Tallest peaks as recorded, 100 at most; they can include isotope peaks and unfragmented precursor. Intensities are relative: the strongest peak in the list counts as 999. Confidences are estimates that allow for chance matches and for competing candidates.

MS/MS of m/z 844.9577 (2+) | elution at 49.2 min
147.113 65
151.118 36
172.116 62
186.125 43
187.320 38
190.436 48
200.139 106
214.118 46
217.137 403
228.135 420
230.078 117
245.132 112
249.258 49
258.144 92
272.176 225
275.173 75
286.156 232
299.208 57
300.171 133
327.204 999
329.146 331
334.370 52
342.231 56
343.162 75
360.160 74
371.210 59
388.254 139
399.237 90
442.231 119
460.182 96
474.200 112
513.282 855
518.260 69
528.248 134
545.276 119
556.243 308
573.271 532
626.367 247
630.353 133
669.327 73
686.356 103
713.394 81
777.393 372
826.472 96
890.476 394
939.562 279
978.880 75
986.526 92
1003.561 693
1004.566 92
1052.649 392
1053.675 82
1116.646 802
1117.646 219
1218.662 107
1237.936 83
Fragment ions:
y1 147.113
int NV-CO 186.125
int NV 214.118
a2 217.137
int DN 230.078
b2 245.132
y2-NH3 258.144
y2 275.173
int NVI 327.204
int DNV 329.146
int IDN 343.162
b3 360.160
y3 388.254
int IDNV 442.231
b4 474.200
a5 545.276
b5-NH3 556.243
b5 573.271
y6 630.353
b6-NH3 669.327
b6 686.356
y7-CH4SO 713.394
y7 777.393
y8 890.476
y9-CH4SO 939.562
y9-NH3 986.526
y9 1003.561
y9 13C 1004.566
y10-CH4SO 1052.649
y10 1116.646
y10 13C 1117.646
Rank 1: MIDNVILLM[Oxidation]NGALQK
Estimated probability: 0.99
Theoretical neutral mass: 1687.9001 Da
Intensity explained: 68%
Bonds covered: 11 of 14
Observed mass: 1687.901 Da
Residues the ladder does not order: M1-I2, N10-A12

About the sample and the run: Sample organism: Homo sapiens. Which fragmentation method? HCD.